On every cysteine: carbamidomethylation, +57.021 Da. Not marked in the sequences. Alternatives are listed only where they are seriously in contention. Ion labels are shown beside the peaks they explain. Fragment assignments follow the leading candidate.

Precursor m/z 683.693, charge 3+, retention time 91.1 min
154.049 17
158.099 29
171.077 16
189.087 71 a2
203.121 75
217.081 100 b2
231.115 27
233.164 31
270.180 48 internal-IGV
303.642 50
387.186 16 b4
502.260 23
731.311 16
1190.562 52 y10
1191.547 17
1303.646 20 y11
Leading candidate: SEIGVLFLNSYNHDVLTK (confidence 60%); another sequence or form (confidence 40%)

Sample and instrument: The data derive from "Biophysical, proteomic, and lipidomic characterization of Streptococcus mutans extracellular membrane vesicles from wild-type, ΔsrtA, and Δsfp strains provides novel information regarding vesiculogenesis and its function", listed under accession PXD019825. Source species: Streptococcus mutans serotype C. Experimental condition: material: cytoplasmic membrane; medium: Terleckyj defined medium; genotype: sfp deletion. Protease for the digest: trypsin. Acquisition was done on Q Exactive HF.